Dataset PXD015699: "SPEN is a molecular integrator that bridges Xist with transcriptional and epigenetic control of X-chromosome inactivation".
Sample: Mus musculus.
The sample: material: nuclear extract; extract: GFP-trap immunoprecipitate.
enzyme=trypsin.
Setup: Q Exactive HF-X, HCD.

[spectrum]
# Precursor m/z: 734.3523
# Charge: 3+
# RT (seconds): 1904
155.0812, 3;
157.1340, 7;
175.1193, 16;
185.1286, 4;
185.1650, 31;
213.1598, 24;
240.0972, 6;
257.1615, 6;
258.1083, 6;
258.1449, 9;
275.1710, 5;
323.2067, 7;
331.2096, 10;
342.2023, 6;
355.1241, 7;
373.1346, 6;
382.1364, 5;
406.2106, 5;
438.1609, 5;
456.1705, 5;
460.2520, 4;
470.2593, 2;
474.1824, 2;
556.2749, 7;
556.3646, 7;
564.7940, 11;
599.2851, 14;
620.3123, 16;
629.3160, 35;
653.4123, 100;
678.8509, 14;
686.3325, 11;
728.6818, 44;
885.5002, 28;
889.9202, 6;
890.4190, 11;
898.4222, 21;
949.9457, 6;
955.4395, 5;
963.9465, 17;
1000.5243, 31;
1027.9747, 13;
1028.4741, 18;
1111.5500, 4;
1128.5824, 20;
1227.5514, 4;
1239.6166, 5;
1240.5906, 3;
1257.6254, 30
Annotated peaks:
ion	m/z
y2+	275.1710
y3+	406.2106
b2+	258.1083
b14++	898.4222
b15++	963.9465
b16++	1027.9747
y2-H2O+	257.1615
y2-NH3+	258.1449
y16-NH3++	1028.4741
b2-H2O+	240.0972
prec-NH3+++	728.6818
Best candidate: QEELRRMEELHSQEMQK (0.90)
Mods: none; Theoretical neutral mass: 2200.0365 Da; Error: -0.6 ppm; Explained intensity: 23%; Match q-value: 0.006; Species: Mus musculus; Observed mass: 2200.035 Da; Order not fixed by the main ion series: Q1-E2, E3-E14